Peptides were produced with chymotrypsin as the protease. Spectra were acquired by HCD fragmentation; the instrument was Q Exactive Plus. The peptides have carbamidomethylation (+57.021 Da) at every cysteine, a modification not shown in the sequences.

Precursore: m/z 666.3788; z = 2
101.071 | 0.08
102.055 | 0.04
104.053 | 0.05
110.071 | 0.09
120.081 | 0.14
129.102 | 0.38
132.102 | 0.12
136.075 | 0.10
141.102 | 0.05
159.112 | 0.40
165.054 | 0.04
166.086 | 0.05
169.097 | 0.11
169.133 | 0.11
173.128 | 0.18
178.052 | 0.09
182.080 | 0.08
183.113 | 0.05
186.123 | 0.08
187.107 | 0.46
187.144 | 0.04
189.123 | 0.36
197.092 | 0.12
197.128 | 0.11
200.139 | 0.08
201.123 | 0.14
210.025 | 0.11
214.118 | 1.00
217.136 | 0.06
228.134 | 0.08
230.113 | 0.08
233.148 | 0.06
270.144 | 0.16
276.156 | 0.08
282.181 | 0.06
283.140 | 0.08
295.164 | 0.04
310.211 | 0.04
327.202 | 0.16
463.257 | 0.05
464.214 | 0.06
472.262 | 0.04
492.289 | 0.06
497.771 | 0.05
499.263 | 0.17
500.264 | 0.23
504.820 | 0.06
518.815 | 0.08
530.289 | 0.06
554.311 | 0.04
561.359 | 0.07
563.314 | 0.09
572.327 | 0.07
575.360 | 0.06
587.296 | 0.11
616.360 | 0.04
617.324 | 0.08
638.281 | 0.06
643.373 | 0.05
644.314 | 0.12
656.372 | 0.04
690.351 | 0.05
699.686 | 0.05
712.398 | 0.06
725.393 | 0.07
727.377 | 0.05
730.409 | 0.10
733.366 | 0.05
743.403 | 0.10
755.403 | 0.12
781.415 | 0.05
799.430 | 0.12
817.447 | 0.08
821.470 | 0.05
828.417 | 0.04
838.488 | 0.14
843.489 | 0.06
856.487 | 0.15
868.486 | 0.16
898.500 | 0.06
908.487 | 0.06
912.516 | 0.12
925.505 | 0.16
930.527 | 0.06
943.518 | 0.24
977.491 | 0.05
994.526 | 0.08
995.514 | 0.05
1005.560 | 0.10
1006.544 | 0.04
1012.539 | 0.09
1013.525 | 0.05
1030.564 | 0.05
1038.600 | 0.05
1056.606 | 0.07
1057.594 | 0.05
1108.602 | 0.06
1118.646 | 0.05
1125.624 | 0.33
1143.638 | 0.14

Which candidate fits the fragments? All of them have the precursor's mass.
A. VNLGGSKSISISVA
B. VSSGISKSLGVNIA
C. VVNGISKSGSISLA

Selected: A, VNLGGSKSISISVA.

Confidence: 0.99
Peak labels:
* 214.12 = b(2)
* 189.12 = y(2)
* 1125.62 = b(12)-H2O
* 943.52 = b(10)
* 327.20 = b(3)
* 925.51 = b(10)-H2O
* 856.49 = b(9)
* 838.49 = b(9)-H2O
* 1143.64 = b(12)
* 197.09 = b(2)-NH3
* 1005.56 = y(11)
* 743.40 = b(8)
* 563.31 = b(12)-H2O 2+
* 276.16 = y(3)
* 186.12 = a(2)
* 228.13 = internal LGG
* 1056.61 = b(11)
* 725.39 = b(8)-H2O
* 572.33 = b(12) 2+
* 930.53 = y(10)-H2O
* 1038.60 = b(11)-H2O
* 1118.65 = y(12)
* 463.26 = b(10)-H2O 2+
* 656.37 = b(7)
* 472.26 = b(10) 2+